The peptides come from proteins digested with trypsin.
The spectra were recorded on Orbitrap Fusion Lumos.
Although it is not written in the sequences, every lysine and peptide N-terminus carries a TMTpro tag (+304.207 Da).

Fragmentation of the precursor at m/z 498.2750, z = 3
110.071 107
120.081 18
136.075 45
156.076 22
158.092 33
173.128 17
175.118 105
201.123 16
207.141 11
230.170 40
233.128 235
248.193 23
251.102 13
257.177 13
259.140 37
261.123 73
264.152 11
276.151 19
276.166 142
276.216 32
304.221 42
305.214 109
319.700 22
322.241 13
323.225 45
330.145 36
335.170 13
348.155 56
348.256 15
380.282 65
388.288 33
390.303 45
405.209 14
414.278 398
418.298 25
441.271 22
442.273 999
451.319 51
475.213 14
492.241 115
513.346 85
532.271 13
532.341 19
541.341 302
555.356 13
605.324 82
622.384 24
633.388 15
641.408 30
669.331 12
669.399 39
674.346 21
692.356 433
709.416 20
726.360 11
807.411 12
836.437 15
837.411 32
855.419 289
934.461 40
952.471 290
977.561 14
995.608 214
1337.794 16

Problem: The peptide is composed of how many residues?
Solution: It contains 10 residues.

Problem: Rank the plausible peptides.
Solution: HVPYSLSETR, secure

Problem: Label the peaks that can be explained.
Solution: {"110.071": "Imm-H", "136.075": "Imm-Y", "158.092": "y1-NH3+", "173.128": "internal SL-CO", "175.118": "y1+", "201.123": "internal SL", "233.128": "internal PY-CO", "251.102": "internal YS", "259.140": "y2-NH3+", "261.123": "internal PY", "276.166": "y2+", "305.214": "cleaved tag", "319.700": "b3++", "330.145": "internal PYS-H2O", "348.155": "internal PYS", "405.209": "y3+", "414.278": "a1+", "442.273": "b1+", "475.213": "y4-NH3+", "492.241": "y4+", "513.346": "a2+", "541.341": "b2+", "605.324": "y5+", "674.346": "y6-H2O+", "692.356": "y6+", "837.411": "y7-H2O+", "855.419": "y7+", "934.461": "y8-H2O+", "952.471": "y8+"}